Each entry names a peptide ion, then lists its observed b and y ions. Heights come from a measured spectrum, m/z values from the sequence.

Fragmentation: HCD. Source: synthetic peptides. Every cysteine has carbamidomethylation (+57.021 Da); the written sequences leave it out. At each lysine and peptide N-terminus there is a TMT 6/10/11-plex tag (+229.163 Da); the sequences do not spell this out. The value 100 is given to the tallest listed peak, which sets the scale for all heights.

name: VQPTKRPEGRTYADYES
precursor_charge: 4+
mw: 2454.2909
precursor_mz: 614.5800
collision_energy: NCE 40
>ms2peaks
686.721   100 (b14(3+))
106.050   59 (y1)
390.257   30 (b6(3+))
329.239   27 (b1)
457.297   27 (b2)
465.622   17 (b8(3+))
506.831   13 (b5(2+))
648.379   10 (b13(3+))
784.090   8 (b16(3+))
741.076   6 (b15(3+))
536.663   5 (b10(3+))
584.882   5 (b6(2+))
624.700   5 (b12(3+))
235.092   3 (y2)
484.629   3 (b9(3+))
697.930   3 (b8(2+))
709.694   3 (y16(3+))
1061.453   3 (y9)
1287.549   2 (y11)
$$$$

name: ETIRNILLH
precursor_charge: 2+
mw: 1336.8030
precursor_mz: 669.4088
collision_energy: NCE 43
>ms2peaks
156.077   100 (y1)
422.248   22 (b5(2+))
460.260   19 (b2)
573.345   18 (b3)
365.226   13 (b4(2+))
478.790   12 (b6(2+))
269.161   11 (y2)
359.213   11 (b1)
535.332   10 (b7(2+))
843.489   8 (b5)
729.446   6 (b4)
956.573   6 (b6)
1069.657   6 (b7)
979.605   4 (y8)
382.245   2 (y3)
591.874   2 (b8(2+))
878.557   2 (y7)
$$$$

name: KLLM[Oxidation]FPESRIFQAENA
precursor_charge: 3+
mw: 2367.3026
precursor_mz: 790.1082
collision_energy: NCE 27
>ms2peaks
554.354   100 (b5(2+))
1083.113   70 (b14(2+))
204.098   60 (y2)
407.302   60 (b3(2+))
480.819   60 (b4(2+))
1261.617   60 (y11)
983.073   50 (b12(2+))
667.401   40 (b7(2+))
1018.592   40 (b13(2+))
350.760   30 (b2(2+))
919.044   30 (b11(2+))
333.140   20 (y3)
788.968   20 (b9(2+))
1035.522   20 (y9)
$$$$

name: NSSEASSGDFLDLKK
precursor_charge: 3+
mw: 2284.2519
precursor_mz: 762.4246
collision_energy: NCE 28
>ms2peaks
423.812   100 (y3(2+))
611.402   51 (y6(2+))
376.276   11 (y1)
481.326   11 (y4(2+))
344.213   8 (b1)
647.320   7 (b4)
819.977   7 (y11(2+))
431.245   5 (b2)
367.270   4 (y2(2+))
537.868   4 (y5(2+))
718.357   4 (b5)
971.530   4 (y14(2+))
518.277   3 (b3)
697.426   3 (y8(2+))
733.534   3 (y2)
740.942   3 (y9(2+))
784.458   3 (y10(2+))
805.389   3 (b6)
955.499   3 (b14(2+))
668.916   2 (y7(2+))
846.618   2 (y3)
884.498   2 (y12(2+))
928.014   2 (y13(2+))
961.645   2 (y4)
1439.649   2 (b12)
892.421   1 (b7)
$$$$

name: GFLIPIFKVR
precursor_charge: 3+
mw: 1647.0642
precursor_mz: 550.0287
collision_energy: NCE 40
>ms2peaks
547.344   100 (b3)
988.651   79 (y6)
660.428   62 (b4)
434.260   52 (b2)
494.829   50 (y6(2+))
175.119   33 (y1)
287.192   14 (b1)
551.371   14 (y7(2+))
737.484   12 (b9(2+))
778.514   12 (y4)
687.949   10 (b8(2+))
631.445   5 (y3)
1101.735   5 (y7)
607.913   3 (y8(2+))
$$$$

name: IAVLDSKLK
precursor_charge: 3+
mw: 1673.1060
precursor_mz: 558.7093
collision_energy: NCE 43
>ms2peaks
467.328   100 (y4(2+))
414.291   64 (b2)
343.254   61 (b1)
376.276   50 (y1)
513.360   41 (b3)
741.471   38 (b5)
666.437   33 (y8(2+))
489.360   28 (y2)
581.384   18 (y6(2+))
630.918   13 (y7(2+))
626.444   12 (b4)
524.842   11 (y5(2+))
593.384   10 (b7(2+))
1048.677   6 (y5)
1161.761   6 (y6)
423.812   5 (y3(2+))
649.926   5 (b8(2+))
933.650   5 (y4)
828.503   4 (b6)
1331.866   2 (y8)
$$$$

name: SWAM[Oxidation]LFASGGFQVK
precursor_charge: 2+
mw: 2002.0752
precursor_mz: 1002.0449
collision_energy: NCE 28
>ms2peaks
376.276   100 (y1)
1022.583   61 (y8)
951.546   60 (y7)
981.507   50 (b6)
834.438   49 (b5)
864.514   47 (y6)
1169.652   45 (y9)
574.319   39 (b3)
1052.544   34 (b7)
317.202   31 (b1)
475.344   29 (y2)
603.403   28 (y3)
721.354   28 (b4)
503.282   26 (b2)
1282.736   23 (y10)
807.493   19 (y5)
1139.576   16 (b8)
1627.814   13 (b13)
750.471   9 (y4)
843.947   7 (y13(2+))
1429.771   6 (y11)
$$$$

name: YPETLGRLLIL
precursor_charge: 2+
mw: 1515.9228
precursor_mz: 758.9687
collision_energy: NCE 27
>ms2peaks
393.234   100 (b1)
693.421   55 (b10(2+))
1124.704   47 (y10)
636.879   21 (b9(2+))
523.795   12 (b7(2+))
619.329   10 (b3)
898.608   7 (y8)
245.186   4 (y2)
580.337   3 (b8(2+))
562.856   2 (y10(2+))
684.477   2 (y6)
720.377   2 (b4)
797.561   2 (y7)
833.461   2 (b5)
627.455   1 (y5)
1027.651   1 (y9)
$$$$

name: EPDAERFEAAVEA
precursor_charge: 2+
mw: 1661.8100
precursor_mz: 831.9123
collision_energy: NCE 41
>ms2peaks
359.213   100 (b1)
571.292   64 (b3)
1092.532   44 (y10)
1304.612   36 (y12)
642.330   33 (b4)
771.372   23 (b5)
602.296   21 (b8(2+))
1021.495   20 (y9)
637.814   19 (b9(2+))
892.452   18 (y8)
673.333   14 (b10(2+))
464.240   11 (b6(2+))
456.266   4 (b2)
722.867   4 (b11(2+))
1203.584   4 (b8)
$$$$

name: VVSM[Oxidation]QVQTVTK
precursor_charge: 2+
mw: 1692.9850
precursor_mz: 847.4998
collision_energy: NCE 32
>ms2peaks
329.239   100 (b1)
428.307   78 (b2)
477.323   69 (y2)
805.498   56 (y5)
376.276   50 (y1)
677.440   41 (y4)
515.339   34 (b3)
576.392   31 (y3)
904.567   31 (y6)
1032.625   25 (y7)
790.433   22 (b5)
889.501   22 (b6)
1266.693   19 (y9)
1365.761   16 (y10)
662.374   12 (b4)
1017.560   12 (b7)
1118.608   9 (b8)
1217.676   9 (b9)
1179.661   6 (y8)
1318.724   6 (b10)
$$$$

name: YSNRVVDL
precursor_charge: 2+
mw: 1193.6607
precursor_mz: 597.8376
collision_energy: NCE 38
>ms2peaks
532.290   100 (b7(2+))
375.708   38 (b4(2+))
393.234   20 (b1)
474.777   19 (b6(2+))
247.129   13 (y2)
425.243   11 (b5(2+))
594.308   11 (b3)
480.266   10 (b2)
802.442   9 (y7)
132.102   4 (y1)
346.197   3 (y3)
715.410   3 (y6)
601.367   1 (y5)
$$$$

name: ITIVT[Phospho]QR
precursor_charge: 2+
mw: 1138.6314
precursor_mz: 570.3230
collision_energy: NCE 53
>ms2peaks
444.302   100 (b2)
175.119   75 (y1)
343.254   65 (b1)
557.386   28 (b3)
303.178   16 (y2)
656.454   4 (b4)
292.134   3 (y4(2+))
$$$$

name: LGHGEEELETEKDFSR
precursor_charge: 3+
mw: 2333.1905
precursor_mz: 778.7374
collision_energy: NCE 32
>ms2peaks
963.496   100 (b13(2+))
409.219   98 (y3)
1080.547   61 (b15(2+))
996.479   52 (y15(2+))
491.246   44 (b7(2+))
677.364   40 (y9(2+))
899.439   38 (y13(2+))
556.301   36 (y7(2+))
175.119   35 (y1)
343.254   35 (b1)
967.968   28 (y14(2+))
426.724   24 (b6(2+))
981.484   23 (b7)
441.256   22 (y5(2+))
537.335   22 (b3)
262.151   20 (y2)
806.407   19 (y11(2+))
723.399   18 (b5)
852.441   15 (b6)
1223.611   15 (b9)
400.276   14 (b2)
1094.568   14 (b8)
362.203   13 (b5(2+))
612.309   12 (b9(2+))
1240.637   12 (y8)
594.356   11 (b4)
741.885   11 (y10(2+))
547.788   7 (b8(2+))
$$$$

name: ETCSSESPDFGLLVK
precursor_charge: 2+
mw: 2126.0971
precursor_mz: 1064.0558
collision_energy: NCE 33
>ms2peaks
376.276   100 (y1)
905.602   41 (y6)
1010.430   40 (b7)
475.344   38 (y2)
923.398   35 (b6)
1222.510   34 (b9)
359.213   29 (b1)
1117.682   29 (y8)
588.428   28 (y3)
758.534   19 (y5)
460.260   18 (b2)
1204.714   16 (y9)
620.291   15 (b3)
794.355   12 (b5)
707.323   11 (b4)
1539.683   10 (b12)
701.512   9 (y4)
1426.599   8 (b11)
1020.629   7 (y7)
1652.768   5 (b13)
1751.836   5 (b14)
1369.578   4 (b10)
1420.788   4 (y11)
1507.821   4 (y12)
$$$$